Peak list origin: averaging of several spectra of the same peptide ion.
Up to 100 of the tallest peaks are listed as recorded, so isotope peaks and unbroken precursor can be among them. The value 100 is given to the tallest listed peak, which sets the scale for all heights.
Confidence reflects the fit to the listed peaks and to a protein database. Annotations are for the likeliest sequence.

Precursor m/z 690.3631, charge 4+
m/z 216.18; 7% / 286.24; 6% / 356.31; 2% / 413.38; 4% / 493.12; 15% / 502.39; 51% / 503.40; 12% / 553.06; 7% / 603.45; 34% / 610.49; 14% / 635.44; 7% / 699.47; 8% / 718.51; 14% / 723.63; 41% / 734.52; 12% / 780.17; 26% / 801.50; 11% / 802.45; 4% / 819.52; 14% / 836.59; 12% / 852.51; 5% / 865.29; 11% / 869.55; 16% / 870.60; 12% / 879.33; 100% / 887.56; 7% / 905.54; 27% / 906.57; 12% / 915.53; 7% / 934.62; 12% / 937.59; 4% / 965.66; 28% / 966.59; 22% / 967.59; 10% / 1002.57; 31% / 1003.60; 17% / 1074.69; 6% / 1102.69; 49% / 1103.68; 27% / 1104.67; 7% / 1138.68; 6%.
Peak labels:
216.18 y3^2+ +QQR
502.39 y4 +A
603.45 y5 +T
905.54 y8 +STN
1002.57 y9 +P
610.49 b5
836.59 b7 +PE
965.66 b8 +E
1102.69 b9 +H
879.33 b15^2+
286.24 y2-NH3
413.38 y3-H2O
699.47 y6-H2O
801.50 y7-NH3
887.56 y8-H2O
937.59 a8
1074.69 a9
819.52 b7-NH3 or b22^3+
503.40 y4 M+1
802.45 y7-NH3 M+1
906.57 y8 M+1
966.59 b8 M+1
1003.60 y9 M+1
1103.68 b9 M+1
Sequence: RLLINPEEHPMLIAEPSTNTAQQR (90%)
Elemental formula: C118H196N36O38S | Intensity explained: 71% | Backbone bonds with an ion: 9 of 23 | Residues the ladder does not order: R1-N5, P6-E7, P10-E15, S17-N19, Q22-R24

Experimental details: The sample under study is from Zea mays. Dissociation method: HCD. Fragment m/z values are accurate only to about 0.5.